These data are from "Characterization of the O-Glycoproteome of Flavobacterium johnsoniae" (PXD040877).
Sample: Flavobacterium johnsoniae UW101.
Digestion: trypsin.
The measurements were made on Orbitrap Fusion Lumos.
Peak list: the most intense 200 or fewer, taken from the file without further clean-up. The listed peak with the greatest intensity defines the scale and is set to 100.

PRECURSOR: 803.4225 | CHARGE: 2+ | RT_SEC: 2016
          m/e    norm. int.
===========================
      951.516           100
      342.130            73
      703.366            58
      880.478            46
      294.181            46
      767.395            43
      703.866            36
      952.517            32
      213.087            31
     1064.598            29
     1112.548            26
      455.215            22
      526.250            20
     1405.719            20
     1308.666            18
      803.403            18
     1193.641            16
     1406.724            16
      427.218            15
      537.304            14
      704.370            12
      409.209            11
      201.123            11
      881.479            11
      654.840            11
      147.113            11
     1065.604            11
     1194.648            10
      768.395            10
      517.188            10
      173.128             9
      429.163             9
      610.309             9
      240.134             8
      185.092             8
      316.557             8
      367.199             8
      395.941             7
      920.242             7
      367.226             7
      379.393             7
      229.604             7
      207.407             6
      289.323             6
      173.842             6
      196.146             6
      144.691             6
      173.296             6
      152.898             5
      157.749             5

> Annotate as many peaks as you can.
y1 147.113
y2 294.181
y3 409.209
y4 537.304
y6 767.395
y7 880.478
y8 951.516
y9 1064.598
y10 1193.641
y11 1308.666
y11(2+) 654.840
y12 1405.719
y12(2+) 703.366
b2 201.123
a2 173.128
internal SP 185.092
internal PD 213.087
internal PDE 342.130
internal SPDE 429.163
internal PDEI 455.215
internal PDEIA 526.250
y12(2+)+i 703.866
y12(2+)+2i 704.370
y6+i 768.395
y7+i 881.479
y8+i 952.517
y9+i 1065.604
y10+i 1194.648
y12+i 1406.724

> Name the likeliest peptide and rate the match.
  LSPDEIALTEKDFK (99%)

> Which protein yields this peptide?
YD repeat protein (Fjoh_0606, A5FMC0), residues 264 to 277.

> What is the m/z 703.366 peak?
Identity of m/z 703.366: y12(2+) - the last 12 residues (PDEIALTEKDFK), charge 2+.

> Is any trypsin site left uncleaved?
1: after K11.

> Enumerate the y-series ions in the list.
y1, y2, y3, y4, y6, y7, y8, y9, y10, y11 and y12.